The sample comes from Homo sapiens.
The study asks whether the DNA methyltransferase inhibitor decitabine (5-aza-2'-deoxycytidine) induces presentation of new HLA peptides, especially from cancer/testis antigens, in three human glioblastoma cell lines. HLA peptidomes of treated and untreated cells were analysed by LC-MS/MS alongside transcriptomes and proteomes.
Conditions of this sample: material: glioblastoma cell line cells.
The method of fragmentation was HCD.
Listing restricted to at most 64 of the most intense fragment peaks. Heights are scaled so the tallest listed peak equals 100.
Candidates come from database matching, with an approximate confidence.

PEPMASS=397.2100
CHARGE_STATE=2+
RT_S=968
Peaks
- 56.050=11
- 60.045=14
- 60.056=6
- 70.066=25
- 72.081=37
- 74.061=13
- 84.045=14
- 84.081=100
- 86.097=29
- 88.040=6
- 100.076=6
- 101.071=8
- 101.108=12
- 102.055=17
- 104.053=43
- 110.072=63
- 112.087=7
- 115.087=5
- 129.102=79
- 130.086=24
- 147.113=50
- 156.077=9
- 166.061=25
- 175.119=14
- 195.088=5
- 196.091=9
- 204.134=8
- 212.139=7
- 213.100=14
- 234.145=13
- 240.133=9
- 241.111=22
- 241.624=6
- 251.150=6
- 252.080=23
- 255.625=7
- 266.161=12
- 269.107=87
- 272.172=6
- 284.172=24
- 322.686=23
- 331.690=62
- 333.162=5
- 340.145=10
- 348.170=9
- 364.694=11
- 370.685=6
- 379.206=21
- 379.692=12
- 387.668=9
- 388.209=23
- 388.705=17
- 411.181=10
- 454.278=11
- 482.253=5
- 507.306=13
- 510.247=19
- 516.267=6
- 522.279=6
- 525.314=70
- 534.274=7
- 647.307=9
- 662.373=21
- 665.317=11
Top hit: MHAAVHK
How sure: very strong
Modifications: none; Precursor error: -1.3 ppm; Protein: Kelch repeat and BTB domain-containing protein 4 (KBTBD4, Q9NVX7); Protein positions: 439-445; Neutral mass: 792.405 Da
Ions assigned:
- 84.081: immonium K-NH3
- 269.107: b2
- 129.102: y1-H2O
- 525.314: y5
- 110.072: immonium H
- 331.690: y6(2+)
- 147.113: y1
- 104.053: immonium M
- 72.081: immonium V
- 284.172: y2
- 130.086: y1-NH3
- 388.209: parent-H2O(2+)
- 241.111: a2
- 379.206: int. HAAV
- 662.373: y6
- 510.247: b5
- 101.108: immonium K
- 266.161: y2-H2O
- 454.278: y4
- 411.181: b4
- 340.145: b3
- 647.307: b6
- 482.253: a5